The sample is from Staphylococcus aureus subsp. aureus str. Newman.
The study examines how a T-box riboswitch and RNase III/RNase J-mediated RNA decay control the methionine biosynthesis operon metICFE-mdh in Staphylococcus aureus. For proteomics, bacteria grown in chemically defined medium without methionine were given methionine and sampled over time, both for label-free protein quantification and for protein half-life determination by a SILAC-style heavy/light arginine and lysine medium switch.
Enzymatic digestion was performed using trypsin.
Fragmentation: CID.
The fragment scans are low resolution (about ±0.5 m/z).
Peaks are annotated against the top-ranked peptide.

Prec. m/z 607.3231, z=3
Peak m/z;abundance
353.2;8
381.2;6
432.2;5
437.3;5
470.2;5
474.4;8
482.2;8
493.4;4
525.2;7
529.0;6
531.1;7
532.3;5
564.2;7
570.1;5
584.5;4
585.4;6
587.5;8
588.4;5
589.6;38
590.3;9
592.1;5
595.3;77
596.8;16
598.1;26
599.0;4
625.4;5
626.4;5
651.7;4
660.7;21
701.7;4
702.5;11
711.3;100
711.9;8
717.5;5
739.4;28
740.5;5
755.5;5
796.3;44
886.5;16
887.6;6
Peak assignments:
mz,ion
598.1,y5
596.8,y10(2+)
660.7,y11(2+) +Q
711.3,y12(2+) +T
796.3,y14(2+) +GL
886.5,b8
702.5,y12-18(2+)
381.2,b4-18
482.2,b5-18
739.4,b7-18
599.0,y5 isotope
740.5,b7-18 isotope
887.6,b8 isotope
Assignment: EVGLTQEEAK(+8.01)EQTALR(+10.01)
Reliability: very high, 99%
Calculated mass: 1818.9442 Da | Precursor error: +1.8 ppm | Bonds covered: 6 of 15 | Protein match: UPF0291 protein SAV1341 (SAV1341, P60074) | Organism: Staphylococcus aureus | Measured neutral mass: 1818.947 Da | Residues whose order the peaks leave open: E1-V2, G3-L4, A9-E11, Q12-R16